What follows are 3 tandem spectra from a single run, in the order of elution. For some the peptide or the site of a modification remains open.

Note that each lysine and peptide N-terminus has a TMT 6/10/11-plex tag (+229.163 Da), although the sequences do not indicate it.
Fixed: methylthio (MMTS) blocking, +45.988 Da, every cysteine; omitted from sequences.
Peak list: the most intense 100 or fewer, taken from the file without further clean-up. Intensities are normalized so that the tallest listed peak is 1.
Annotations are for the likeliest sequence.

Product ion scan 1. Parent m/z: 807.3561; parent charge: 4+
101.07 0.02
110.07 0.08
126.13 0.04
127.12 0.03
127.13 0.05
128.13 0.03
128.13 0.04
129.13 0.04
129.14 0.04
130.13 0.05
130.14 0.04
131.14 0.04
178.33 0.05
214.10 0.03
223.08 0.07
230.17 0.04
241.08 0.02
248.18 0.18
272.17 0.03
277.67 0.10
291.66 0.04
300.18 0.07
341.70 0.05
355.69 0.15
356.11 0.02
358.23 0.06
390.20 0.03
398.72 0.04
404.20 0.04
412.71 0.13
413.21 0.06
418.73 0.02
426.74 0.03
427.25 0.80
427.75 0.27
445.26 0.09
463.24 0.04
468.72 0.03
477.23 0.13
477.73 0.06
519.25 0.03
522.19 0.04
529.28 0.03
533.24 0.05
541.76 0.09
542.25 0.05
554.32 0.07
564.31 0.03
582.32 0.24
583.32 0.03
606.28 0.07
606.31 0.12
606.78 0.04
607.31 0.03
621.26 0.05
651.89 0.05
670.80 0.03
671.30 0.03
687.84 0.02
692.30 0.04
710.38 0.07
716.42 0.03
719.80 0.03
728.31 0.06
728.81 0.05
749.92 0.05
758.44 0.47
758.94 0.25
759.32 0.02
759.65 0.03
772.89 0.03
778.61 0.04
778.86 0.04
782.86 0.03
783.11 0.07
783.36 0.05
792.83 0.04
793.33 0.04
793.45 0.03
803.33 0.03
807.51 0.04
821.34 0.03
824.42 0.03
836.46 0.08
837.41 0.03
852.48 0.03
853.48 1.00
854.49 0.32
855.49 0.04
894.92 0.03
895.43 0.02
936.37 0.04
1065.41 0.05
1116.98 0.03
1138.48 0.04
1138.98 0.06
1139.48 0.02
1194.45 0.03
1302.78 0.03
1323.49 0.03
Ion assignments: 358.23 = b1 +Q, 445.26 = b2 +S, 582.32 = b3 +H, 291.66 = b3(2+), 710.38 = b4 +Q, 355.69 = b4(2+), 824.42 = b5 +N, 412.71 = b5(2+), 477.23 = b6(2+) +E, 541.76 = b7(2+) +E, 606.28 = b8(2+) +E, 670.80 = b9(2+) +E, 728.31 = b10(2+) +D, 792.83 = b11(2+) +E, 463.24 = y4-17, 427.25 = b2-18, 564.31 = b3-18, 404.20 = b5-17(2+), 468.72 = b6-17(2+), 533.24 = b7-17(2+), 719.80 = b10-17(2+), 554.32 = a3, 101.07 = Imm-Q, 110.07 = Imm-H, 230.17 = whole tag, 126.13 = tag reporter, 127.12 = tag reporter, 127.13 = tag reporter, 128.13 = tag reporter, 128.13 = tag reporter, 129.13 = tag reporter, 129.14 = tag reporter, 130.13 = tag reporter, 130.14 = tag reporter, 131.14 = tag reporter, 477.73 = b6(2+) isotope, 542.25 = b7(2+) isotope, 583.32 = b3 isotope, 606.78 = b8(2+) isotope, 671.30 = b9(2+) isotope, 728.81 = b10(2+) isotope, 793.33 = b11(2+) isotope
Proposed peptides:
* QSHQNEEEEDEAVSTEHWHQSPRHA (firm)

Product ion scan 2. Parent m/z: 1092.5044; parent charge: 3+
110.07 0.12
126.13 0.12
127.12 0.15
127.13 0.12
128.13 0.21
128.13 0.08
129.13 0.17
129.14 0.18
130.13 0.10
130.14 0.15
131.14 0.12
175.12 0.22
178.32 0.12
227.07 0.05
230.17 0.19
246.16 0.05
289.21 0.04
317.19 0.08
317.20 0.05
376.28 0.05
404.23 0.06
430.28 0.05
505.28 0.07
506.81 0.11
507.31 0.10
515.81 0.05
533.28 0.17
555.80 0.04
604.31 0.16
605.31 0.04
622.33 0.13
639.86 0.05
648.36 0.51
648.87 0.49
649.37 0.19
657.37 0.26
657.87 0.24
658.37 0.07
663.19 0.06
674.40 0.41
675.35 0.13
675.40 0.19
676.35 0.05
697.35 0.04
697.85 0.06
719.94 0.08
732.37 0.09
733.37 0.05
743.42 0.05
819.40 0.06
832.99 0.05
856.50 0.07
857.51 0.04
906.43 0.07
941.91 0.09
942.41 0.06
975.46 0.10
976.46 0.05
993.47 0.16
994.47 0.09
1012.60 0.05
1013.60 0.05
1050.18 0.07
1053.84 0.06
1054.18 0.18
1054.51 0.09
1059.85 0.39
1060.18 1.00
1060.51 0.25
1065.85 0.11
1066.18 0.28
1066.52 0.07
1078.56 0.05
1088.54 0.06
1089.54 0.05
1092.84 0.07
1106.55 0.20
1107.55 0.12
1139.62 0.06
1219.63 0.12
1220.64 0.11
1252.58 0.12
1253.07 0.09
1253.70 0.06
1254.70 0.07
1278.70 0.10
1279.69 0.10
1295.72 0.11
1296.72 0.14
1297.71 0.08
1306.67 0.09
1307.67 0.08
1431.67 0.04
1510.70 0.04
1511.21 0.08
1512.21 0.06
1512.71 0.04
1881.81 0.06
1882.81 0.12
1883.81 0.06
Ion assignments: 175.12 = y1 +R, 246.16 = y2 +A, 317.19 = y3 +A, 430.28 = y4 +L, 674.40 = y6 +PF, 697.35 = y12(2+), 317.20 = b1 +S, 404.23 = b2 +S, 533.28 = b3 +E, 604.31 = b4 +A, 675.35 = b5 +A, 732.37 = b6 +G, 819.40 = b7 +S, 906.43 = b8 +S, 993.47 = b9 +S, 1106.55 = b10 +L, 1219.63 = b11 +I, 1306.67 = b12 +S, 1881.81 = b17, 657.37 = y6-17, 743.42 = y7-98, 856.50 = y8-98, 1012.60 = y9-98, 506.81 = y9-98(2+), 1295.72 = y12-98, 648.36 = y12-98(2+), 975.46 = b9-18, 1088.54 = b10-18, 289.21 = a1, 505.28 = a3, 1078.56 = a10, 110.07 = Imm-H, 230.17 = whole tag, 126.13 = tag reporter, 127.12 = tag reporter, 127.13 = tag reporter, 128.13 = tag reporter, 128.13 = tag reporter, 129.13 = tag reporter, 129.14 = tag reporter, 130.13 = tag reporter, 130.14 = tag reporter, 131.14 = tag reporter, 507.31 = y9-98(2+) isotope, 605.31 = b4 isotope, 648.87 = y12-98(2+) isotope, 649.37 = y12-98(2+) 2nd isotope, 658.37 = y6-17 isotope, 675.40 = y6 isotope, 676.35 = b5 isotope, 697.85 = y12(2+) isotope, 733.37 = b6 isotope, 857.51 = y8-98 isotope, 976.46 = b9-18 isotope, 994.47 = b9 isotope, 1013.60 = y9-98 isotope, 1089.54 = b10-18 isotope, 1107.55 = b10 isotope, 1220.64 = b11 isotope, 1296.72 = y12-98 isotope, 1297.71 = y12-98 2nd isotope, 1307.67 = b12 isotope, 1882.81 = b17 isotope, 1883.81 = b17 2nd isotope
Proposed peptides:
* SSEAAGSSSLISHCSSDPADRLS(+79.97)PFLAAR at M+1 (firm)

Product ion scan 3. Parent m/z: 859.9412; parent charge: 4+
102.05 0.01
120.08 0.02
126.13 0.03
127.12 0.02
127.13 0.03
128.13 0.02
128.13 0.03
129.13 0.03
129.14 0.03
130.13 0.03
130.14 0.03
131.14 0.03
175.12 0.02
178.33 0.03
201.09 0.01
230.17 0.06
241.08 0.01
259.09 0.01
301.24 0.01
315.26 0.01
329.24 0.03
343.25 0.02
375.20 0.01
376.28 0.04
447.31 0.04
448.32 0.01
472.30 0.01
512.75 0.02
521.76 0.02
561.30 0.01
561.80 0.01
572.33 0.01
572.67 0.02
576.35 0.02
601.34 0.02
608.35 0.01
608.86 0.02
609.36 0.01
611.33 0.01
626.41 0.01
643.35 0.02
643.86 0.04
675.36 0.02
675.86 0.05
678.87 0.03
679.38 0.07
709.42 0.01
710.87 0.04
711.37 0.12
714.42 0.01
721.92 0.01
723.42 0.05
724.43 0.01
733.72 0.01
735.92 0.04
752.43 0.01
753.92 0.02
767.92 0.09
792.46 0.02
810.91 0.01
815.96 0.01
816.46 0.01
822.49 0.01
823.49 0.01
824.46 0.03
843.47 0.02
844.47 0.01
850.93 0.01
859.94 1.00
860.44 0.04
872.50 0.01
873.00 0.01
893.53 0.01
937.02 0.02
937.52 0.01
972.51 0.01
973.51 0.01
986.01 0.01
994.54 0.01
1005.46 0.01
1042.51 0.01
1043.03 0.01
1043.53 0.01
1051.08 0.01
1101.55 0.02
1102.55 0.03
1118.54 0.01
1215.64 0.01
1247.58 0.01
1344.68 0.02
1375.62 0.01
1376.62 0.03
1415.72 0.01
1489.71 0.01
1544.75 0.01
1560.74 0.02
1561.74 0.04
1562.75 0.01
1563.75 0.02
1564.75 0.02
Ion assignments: 376.28 = y1 +K, 447.31 = y2 +A, 576.35 = y3 +E, 723.42 = y4 +F, 822.49 = y5 +V, 893.53 = y6 +A, 329.24 = b1 +V, 626.41 = b4 +PTV, 709.42 = b12(2+), 986.01 = b17(2+), 1043.03 = b18(2+) +N, 815.96 = b15-98(2+), 872.50 = b16-98(2+), 937.02 = b17-98(2+), 301.24 = a1, 102.05 = Imm-E, 120.08 = Imm-F, 230.17 = whole tag, 126.13 = tag reporter, 127.12 = tag reporter, 127.13 = tag reporter, 128.13 = tag reporter, 128.13 = tag reporter, 129.13 = tag reporter, 129.14 = tag reporter, 130.13 = tag reporter, 130.14 = tag reporter, 131.14 = tag reporter, 448.32 = y2 isotope, 724.43 = y4 isotope, 816.46 = b15-98(2+) isotope, 823.49 = y5 isotope, 873.00 = b16-98(2+) isotope, 937.52 = b17-98(2+) isotope, 1043.53 = b18(2+) isotope
Proposed peptides:
* VPTVPPRPGSSLSGS(+79.97)IENLESEAVFEAK at M+1 (tentative)
* VPTVPPRPGSSLS(+79.97)GSIENLESEAVFEAK at M+1 (speculative)
* VPTVPPRPGSSLS(+79.97)GSIEN(+0.98)LESEAVFEAK (speculative)

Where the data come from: Sample from Mus musculus. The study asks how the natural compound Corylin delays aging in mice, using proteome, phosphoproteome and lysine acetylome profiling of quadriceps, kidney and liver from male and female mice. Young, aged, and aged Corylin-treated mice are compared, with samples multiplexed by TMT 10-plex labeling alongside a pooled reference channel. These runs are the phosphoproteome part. The sample: strain: C57BL/6J; material: quadriceps muscle; extract: TiO2 phosphopeptide enrichment (acetyl-lysine flow-through); sex: female; mixed groups: young, aged, aged + Corylin, pooled reference. Digestion protease: trypsin. Run on Orbitrap Fusion Lumos.